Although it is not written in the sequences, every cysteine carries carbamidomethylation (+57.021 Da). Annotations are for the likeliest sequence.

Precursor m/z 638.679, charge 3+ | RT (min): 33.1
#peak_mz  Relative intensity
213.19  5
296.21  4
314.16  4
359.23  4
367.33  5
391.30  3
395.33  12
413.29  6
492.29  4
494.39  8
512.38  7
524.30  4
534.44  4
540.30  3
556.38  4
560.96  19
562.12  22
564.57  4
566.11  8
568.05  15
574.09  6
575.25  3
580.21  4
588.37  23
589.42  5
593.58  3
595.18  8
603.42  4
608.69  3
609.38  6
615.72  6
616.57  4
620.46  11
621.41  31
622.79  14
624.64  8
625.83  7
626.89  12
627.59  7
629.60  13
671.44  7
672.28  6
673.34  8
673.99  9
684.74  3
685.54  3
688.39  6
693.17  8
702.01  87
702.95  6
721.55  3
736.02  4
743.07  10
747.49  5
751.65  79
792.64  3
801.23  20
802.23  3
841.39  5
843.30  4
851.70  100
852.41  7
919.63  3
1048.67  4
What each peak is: b2 213.19; b3-H2O 296.21; b3 314.16; b4-H2O 395.33; b4 413.29; b5-H2O 494.39; b5 512.38; y16-H2O 3+ 562.12; y10 2+ 566.11; y16 3+ 568.05; y12 2+ 673.34; y13-H2O 2+ or y13-NH3 2+ 693.17; y13 2+ 702.01; y14 2+ 751.65; y15 2+ or y7 801.23; y16 2+ 851.70
Sequence: IVTVVGNTPMTAHGYVVR
How sure: 0.99
Could also be: none
Calculated monoisotopic mass: 1913.0193 Da
Explained intensity: 55%
Cleavages seen: 6 of 17
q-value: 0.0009
Protein: Uncharacterized protein (25N14.60, Q586L4)
Taxon: Trypanosoma brucei
Order not fixed by the main ion series: I1-V2, N7-T8, P9-R18

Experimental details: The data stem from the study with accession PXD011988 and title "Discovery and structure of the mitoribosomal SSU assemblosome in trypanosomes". Sample: Trypanosoma brucei brucei TREU927. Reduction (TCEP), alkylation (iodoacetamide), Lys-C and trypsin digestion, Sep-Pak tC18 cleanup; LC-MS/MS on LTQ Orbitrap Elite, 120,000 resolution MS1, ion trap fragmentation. The sample: strain: TREU927; material: affinity-purified mitoribosomal small subunit assembly intermediate. Digestion protease: trypsin. Data were collected on LTQ Orbitrap Elite. Fragment m/z values are accurate only to about 0.5.